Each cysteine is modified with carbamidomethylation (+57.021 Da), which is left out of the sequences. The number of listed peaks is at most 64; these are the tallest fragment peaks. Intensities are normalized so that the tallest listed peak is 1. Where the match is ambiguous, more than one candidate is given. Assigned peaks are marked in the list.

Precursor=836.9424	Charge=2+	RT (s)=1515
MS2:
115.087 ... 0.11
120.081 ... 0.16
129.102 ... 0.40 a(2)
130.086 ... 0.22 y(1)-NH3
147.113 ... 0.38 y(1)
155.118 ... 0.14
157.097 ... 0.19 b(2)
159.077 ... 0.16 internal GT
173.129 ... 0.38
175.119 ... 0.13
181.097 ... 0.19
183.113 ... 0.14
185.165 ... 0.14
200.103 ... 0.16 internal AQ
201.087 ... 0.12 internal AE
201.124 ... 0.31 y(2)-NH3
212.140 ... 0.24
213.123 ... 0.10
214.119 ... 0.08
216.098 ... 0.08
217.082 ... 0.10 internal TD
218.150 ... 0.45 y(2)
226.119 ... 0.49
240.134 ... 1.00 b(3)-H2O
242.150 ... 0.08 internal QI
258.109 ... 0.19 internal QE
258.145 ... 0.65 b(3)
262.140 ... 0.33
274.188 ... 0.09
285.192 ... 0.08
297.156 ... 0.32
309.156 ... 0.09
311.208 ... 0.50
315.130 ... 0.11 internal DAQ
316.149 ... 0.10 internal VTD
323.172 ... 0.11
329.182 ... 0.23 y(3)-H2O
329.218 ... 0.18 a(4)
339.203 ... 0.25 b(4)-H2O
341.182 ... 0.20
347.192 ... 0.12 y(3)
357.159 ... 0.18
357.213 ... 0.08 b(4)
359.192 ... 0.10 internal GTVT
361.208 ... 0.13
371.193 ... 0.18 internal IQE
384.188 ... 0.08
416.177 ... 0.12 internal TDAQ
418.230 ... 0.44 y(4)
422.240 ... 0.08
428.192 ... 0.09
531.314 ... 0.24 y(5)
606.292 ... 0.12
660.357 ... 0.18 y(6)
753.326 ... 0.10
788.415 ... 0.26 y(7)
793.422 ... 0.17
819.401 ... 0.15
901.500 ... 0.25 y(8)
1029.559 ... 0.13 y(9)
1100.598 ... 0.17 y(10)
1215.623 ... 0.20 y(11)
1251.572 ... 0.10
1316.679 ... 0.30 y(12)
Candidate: VGTVTDAQIQEIAEAK (very strong)
PTMs: none
Elemental formula: C71H121N19O27
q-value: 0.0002
Source protein: Large ribosomal subunit protein uL11 (rplK, A0A191W0Y8)
Residues: 98-113
Residues whose order the peaks leave open: V1-G2
Apparently also in the isolation window: MPQASFQEM[Oxidation]GGMVDK/2 at m/z 836.36, with 262.140 (y(2)), 357.159 (b(3)), 361.208 (y(3)), 606.292 (y(6)), 753.326 (y(7))

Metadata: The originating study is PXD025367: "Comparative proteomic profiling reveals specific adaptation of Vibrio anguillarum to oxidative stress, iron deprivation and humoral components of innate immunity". Species of origin: Vibrio anguillarum. Enzyme: trypsin. Acquisition details: instrument Q Exactive, fragmentation HCD.